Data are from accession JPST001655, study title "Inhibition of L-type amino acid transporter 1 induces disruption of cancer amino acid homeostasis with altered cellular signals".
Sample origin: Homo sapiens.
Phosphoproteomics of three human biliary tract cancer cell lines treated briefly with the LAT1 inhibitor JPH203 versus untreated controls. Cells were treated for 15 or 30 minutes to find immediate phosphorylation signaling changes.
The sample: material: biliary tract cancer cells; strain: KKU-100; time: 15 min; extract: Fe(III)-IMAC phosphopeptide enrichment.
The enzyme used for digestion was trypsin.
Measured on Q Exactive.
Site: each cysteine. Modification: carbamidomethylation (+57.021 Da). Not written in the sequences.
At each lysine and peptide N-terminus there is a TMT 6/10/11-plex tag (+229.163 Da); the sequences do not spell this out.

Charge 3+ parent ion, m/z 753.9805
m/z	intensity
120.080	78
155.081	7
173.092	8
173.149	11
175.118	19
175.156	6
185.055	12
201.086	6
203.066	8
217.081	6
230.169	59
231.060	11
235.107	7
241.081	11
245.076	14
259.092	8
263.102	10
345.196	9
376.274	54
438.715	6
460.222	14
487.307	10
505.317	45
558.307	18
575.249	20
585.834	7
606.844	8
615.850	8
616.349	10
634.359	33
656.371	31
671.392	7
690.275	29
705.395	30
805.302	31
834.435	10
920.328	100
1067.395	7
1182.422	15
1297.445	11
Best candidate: DDDDDDFDDEEAEEK [0.99]
Mods: only the fixed ones
Chemical formula: C86[13C]8H136N18[15N]2O44
Calculated mass: 2258.9228 Da
Precursor error: -1.4 ppm
Share of listed intensity explained: 82%
Cleavages seen: 14 of 14
Protein match: Nucleophosmin (NPM1, P06748)
Protein positions: 175-189
Organism: Homo sapiens
Peak annotations:
120.080	78	Imm-F
155.081	7	?
173.092	8	int EA-CO
173.149	11	?
175.118	19	?
175.156	6	?
185.055	12	?
201.086	6	int EA
203.066	8	int DD-CO
217.081	6	int DE-CO
230.169	59	intact tag
231.060	11	int DD
235.107	7	int DF-CO
241.081	11	int EE-H2O
245.076	14	int DE
259.092	8	int EE
263.102	10	int DF
345.196	9	b1+
376.274	54	y1+
438.715	6	?
460.222	14	b2+
487.307	10	y2-H2O+
505.317	45	y2+
558.307	18	?
575.249	20	b3+
585.834	7	?
606.844	8	?
615.850	8	?
616.349	10	y3-H2O+
634.359	33	y3+
656.371	31	?
671.392	7	?
690.275	29	b4+
705.395	30	y4+
805.302	31	b5+
834.435	10	y5+
920.328	100	b6+
1067.395	7	b7+
1182.422	15	b8+
1297.445	11	b9+